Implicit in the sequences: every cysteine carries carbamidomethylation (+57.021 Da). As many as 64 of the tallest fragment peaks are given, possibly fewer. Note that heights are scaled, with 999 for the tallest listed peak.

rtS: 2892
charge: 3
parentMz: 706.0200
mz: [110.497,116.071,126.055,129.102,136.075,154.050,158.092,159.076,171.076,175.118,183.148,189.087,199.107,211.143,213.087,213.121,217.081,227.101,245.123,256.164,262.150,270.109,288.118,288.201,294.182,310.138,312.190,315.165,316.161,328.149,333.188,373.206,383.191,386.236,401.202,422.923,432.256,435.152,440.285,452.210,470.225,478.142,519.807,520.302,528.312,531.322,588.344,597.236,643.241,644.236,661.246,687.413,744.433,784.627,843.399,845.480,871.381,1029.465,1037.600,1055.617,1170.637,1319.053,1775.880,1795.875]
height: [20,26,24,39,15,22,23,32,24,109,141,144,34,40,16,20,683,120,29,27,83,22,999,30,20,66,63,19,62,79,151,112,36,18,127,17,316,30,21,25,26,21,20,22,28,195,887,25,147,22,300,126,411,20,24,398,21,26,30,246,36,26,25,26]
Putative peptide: SEALPETSMDPITGVGVVASR, firm, 99%
PTMs: none | Formula: C89H150N24O33S | Theoretical neutral mass: 2115.0518 Da | Mass error: -6.4 ppm | Observed mass: 2115.038 Da
Assignments:
b3	288.118
y6	588.344
b2	217.081
y8	744.433
y9	845.480
y4	432.256
int. PETSMD	661.246
y11	1055.617
y5	531.322
y3	333.188
a2	189.087
int. LP-28	183.148
b4	401.202
y7	687.413
int. PE	227.101
a4	373.206
y1	175.118
y2	262.150
int. PET	328.149
int. PET-18	310.138
int. PIT	312.190
y3-17	316.161
int. LP	211.143
b4-18	383.191
y12	1170.637
int. PE-28	199.107
int. TG	159.076
int. TSMD	435.152
y11-18	1037.600
y2-17	245.123
y11(2+)	528.312
int. VGV	256.164
y1-17	158.092
b3-18	270.109
int. PIT-18	294.182
int. TGVG	315.165
int. DP	213.087

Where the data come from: Species: Homo sapiens. For these spectra the fragmentation method was HCD.